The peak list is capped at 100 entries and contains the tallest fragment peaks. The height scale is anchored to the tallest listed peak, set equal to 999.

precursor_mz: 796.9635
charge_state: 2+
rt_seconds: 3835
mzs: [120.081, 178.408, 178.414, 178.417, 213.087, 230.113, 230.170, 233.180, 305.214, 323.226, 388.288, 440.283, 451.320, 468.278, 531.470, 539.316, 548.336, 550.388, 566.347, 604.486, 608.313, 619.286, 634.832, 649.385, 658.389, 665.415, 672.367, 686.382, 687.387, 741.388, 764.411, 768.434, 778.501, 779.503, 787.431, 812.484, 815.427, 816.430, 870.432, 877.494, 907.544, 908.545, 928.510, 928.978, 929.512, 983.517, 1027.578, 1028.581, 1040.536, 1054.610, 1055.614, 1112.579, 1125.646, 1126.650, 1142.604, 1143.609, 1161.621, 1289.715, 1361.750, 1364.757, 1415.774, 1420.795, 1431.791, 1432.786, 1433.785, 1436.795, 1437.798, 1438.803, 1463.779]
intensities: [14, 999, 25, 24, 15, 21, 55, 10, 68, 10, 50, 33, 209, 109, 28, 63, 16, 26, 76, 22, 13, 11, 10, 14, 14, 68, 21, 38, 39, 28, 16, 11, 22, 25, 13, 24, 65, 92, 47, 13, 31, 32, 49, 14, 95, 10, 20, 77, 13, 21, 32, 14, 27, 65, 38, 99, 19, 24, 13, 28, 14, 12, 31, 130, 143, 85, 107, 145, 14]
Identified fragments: y1 at 451.320; b1 at 468.278; y2 at 566.347; intact tag at 305.214; y3 at 665.415; b4 at 815.427; b2 at 539.316; b5 at 928.510; b3 at 686.382; b7 at 1142.604; a1 at 440.283; y5 isotope at 908.545; y5 at 907.544; y7 at 1125.646; y4 at 778.501; y6 at 1054.610; b6 at 1027.578; y2-H2O at 548.336; a3 at 658.389; imm. F at 120.081; a4 at 787.431
Suggested sequence: [+304.2071]-YAFELVDK[+304.2071]
Confidence: secure
Next best: n/a
Molecular formula: C63[13C]14H119N11[15N]4O20
Calculated monoisotopic mass: 1591.9107 Da
Precursor mass error: +1.1 ppm
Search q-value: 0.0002
Neutral mass: 1591.912 Da
Order taken from the database: none

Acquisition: The material is from Homo sapiens. Experimental condition: strain: HCT116; material: cell lysate; extract: soluble fraction after 48-58 °C heat gradient; multiplexed treatments: water control, O-acetyl-ADP-ribose, ADP-ribose, nicotinamide, NAD, AMP (1 mM each). Protease used: trypsin. For these measurements the instrument was Orbitrap Fusion Lumos and fragmentation was done by HCD.